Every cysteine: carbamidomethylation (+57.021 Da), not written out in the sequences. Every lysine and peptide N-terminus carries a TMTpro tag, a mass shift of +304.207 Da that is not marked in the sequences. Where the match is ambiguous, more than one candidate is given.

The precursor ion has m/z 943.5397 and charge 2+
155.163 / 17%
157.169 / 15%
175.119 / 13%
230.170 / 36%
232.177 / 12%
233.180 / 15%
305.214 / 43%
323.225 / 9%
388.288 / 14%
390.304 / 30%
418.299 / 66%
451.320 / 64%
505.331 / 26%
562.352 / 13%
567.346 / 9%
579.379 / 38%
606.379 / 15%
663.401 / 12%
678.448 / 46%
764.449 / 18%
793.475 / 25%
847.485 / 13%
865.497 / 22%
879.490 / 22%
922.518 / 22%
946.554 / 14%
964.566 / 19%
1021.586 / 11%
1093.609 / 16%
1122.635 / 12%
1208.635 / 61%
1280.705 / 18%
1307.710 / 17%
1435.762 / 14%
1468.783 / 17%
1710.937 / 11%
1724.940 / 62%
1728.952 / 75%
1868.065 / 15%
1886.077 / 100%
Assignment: LSTGTTVEDVQK
P(correct): 0.99
Close rivals: none
Mods: only the fixed ones; Formula: C69[13C]14H142N16[15N]4O28; Precursor error: -0.3 ppm; Matched intensity: 70%; Cleavages seen: 11 of 11; Measured neutral mass: 1885.065 Da
Marked peaks: 305.214 is whole tag, 390.304 is a1, 418.299 is b1, 451.320 is y1, 505.331 is b2, 562.352 is y2-NH3, 579.379 is y2, 606.379 is b3, 663.401 is b4, 678.448 is y3, 764.449 is b5, 793.475 is y4, 847.485 is b6-H2O, 865.497 is b6, 922.518 is y5, 946.554 is b7-H2O, 964.566 is b7, 1021.586 is y6, 1093.609 is b8, 1122.635 is y7, 1208.635 is b9, 1280.705 is y9, 1307.710 is b10, 1435.762 is b11, 1468.783 is y11, 1886.077 is p

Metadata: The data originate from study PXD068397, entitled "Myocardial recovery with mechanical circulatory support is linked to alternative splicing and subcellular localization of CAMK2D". The sample comes from Homo sapiens. Protease for the digest: trypsin. Acquisition was done on Q Exactive HF-X. Charge deconvolution was applied to those fragments whose charge was readable.